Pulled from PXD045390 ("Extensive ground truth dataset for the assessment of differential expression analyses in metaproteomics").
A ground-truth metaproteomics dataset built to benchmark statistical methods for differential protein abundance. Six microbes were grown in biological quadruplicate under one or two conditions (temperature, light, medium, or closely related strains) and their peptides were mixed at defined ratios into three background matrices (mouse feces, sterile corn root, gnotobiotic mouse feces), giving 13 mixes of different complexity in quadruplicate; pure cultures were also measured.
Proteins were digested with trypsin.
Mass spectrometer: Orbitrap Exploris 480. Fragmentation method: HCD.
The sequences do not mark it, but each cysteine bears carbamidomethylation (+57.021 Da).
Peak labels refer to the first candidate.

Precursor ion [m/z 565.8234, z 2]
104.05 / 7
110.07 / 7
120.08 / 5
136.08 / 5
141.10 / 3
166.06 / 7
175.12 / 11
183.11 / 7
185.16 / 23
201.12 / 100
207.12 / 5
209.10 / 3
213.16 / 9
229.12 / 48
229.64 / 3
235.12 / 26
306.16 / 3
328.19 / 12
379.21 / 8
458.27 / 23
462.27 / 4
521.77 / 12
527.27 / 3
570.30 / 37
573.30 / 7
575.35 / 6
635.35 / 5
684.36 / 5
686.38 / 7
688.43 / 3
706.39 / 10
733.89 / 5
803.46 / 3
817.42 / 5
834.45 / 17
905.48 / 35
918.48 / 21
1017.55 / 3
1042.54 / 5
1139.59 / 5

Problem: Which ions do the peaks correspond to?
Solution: 185.16 [a2], 918.48 [y8], 328.19 [b3], 175.12 [y1], 213.16 [b2], 575.35 [y5], 462.27 [y4], 1017.55 [y9], 688.43 [y6], 803.46 [y7]

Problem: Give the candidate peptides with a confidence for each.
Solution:
1) LVDDLLSLSR, 99%
Apparently also in the isolation window: DLVLDPHAQAFLAER [z=3] - 229.12 [b2], 635.35 [y5], 706.39 [y6], 834.45 [y7], 905.48 [y8], 1042.54 [y9], 1139.59 [y10]